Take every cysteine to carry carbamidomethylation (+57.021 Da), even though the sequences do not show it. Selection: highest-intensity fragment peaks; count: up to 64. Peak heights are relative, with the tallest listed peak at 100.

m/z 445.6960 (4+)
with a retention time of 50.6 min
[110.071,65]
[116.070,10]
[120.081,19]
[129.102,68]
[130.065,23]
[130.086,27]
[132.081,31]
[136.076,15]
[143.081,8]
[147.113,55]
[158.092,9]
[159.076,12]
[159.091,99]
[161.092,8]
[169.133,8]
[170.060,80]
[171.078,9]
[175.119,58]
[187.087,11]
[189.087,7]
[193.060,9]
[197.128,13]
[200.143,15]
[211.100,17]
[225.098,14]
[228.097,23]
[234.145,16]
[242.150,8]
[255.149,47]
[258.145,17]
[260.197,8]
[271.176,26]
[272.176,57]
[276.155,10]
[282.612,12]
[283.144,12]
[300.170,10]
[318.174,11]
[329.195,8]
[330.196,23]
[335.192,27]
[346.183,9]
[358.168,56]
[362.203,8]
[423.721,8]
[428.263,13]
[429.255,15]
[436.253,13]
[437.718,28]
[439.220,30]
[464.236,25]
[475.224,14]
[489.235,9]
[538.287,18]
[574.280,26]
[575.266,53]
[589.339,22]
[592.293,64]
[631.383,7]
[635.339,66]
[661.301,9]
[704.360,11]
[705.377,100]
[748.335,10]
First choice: HSSHDMLSHSWEGNR
ID confidence: 99%
PTMs: none
Monoisotopic mass: 1778.7543 Da
Mass error: +0.3 ppm
From protein: Tight junction protein 2 (Tjp2, Q9Z0U1)
Position in protein: 138-152
Protein's organism: Mus musculus
Residues whose order the peaks leave open: H1-S2, S3-D5, M6-H9, G13-N14
Fragment annotation: 175.119 (y1+); 346.183 (y3+); 475.224 (y4+); 661.301 (y5+); 748.335 (y6+); 225.098 (b2+); 282.612 (b5++); 158.092 (y1-NH3+); 110.071 (immonium H); 159.091 (immonium W)
Further peaks fit a co-eluting peptide: WLQETSK (2+), giving 147.113 (y1+); 234.145 (y2+); 300.170 (b2+); 335.192 (y3+); 464.236 (y4+); 592.293 (y5+); 705.377 (y6+)

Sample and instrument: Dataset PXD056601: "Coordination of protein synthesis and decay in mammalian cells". Organism(s): Mus musculus. Protease used: trypsin. The peptide ions were fragmented by HCD; the mass spectrometer was Orbitrap Exploris 480.